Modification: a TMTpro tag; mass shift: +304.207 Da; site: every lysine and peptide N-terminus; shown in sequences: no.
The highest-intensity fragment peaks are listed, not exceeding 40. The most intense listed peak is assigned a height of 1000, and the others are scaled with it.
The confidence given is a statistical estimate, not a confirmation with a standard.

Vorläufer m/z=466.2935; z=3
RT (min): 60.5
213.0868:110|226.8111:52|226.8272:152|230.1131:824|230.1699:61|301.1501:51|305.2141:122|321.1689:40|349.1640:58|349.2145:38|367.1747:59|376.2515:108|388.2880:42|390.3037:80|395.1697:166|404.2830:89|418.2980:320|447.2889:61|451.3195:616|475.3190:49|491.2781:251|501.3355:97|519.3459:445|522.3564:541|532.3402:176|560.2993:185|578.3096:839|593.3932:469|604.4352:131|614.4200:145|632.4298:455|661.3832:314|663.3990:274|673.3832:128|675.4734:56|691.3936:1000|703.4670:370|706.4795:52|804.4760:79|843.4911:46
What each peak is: 451.3195 = y1+ | 522.3564 = y2+ | 593.3932 = y3+ | 706.4795 = y4+ | 376.2515 = b1+ | 491.2781 = b2+ | 578.3096 = b3+ | 691.3936 = b4+ | 804.4760 = b5+ | 560.2993 = b3-H2O+ | 673.3832 = b4-H2O+ | 663.3990 = a4+ | 305.2141 = cleaved tag
Top candidate: ADSLIAAK (prob. 0.99)
Mods: only the fixed ones
Precursor mass error: +0.3 ppm
Share of listed intensity explained: 51%
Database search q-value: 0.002
Stretches of unproven order: none

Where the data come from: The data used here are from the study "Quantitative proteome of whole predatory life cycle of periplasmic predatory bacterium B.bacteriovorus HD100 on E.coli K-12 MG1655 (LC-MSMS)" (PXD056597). The biological material was derived from Bdellovibrio bacteriovorus HD100. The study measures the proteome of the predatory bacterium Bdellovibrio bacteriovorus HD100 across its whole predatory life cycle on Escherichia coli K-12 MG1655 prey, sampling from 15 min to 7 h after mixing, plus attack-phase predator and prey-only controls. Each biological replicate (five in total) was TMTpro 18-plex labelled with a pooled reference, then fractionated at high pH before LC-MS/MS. Conditions of this sample: strain: HD100 and K-12 MG1655; material: cell pellet; genotype: wild type; medium: Ca/HEPES buffer. Digested with trypsin. Source instrument: Orbitrap Fusion Lumos.